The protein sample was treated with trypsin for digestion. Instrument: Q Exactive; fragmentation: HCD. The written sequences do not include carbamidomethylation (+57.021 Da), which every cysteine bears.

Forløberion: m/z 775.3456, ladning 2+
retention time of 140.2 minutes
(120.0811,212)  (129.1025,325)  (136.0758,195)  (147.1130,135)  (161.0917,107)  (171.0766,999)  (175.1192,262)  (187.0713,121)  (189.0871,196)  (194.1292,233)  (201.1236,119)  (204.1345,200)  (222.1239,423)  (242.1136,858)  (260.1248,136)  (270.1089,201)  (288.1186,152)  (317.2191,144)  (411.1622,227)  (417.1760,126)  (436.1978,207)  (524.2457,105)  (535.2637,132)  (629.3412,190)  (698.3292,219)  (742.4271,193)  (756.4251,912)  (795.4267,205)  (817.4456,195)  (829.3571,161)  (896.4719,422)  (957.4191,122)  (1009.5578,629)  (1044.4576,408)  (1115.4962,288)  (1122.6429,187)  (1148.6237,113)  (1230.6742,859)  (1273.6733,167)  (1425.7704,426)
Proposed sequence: DATFASQMYVTCR
Conf.: secure
Not ruled out: none
Mods: only the fixed ones
Calculated monoisotopic mass: 1548.6701 Da
Error: +4.2 ppm
Explained intensity: 24%
Bonds covered: 9 of 12
Precursor neutral mass: 1548.677 Da
Order not fixed by the main ion series: D1-A2, Q7-M8, T11-C12
Marked peaks:
1044.4576: y8+
1115.4962: y9+
175.1192: y1+
698.3292: y5+
120.0811: imm F
436.1978: y3+
270.1089: b3-H2O+
136.0758: imm Y
288.1186: b3+
260.1248: a3+
535.2637: y4+
417.1760: b4-H2O+
957.4191: y7+
187.0713: b2+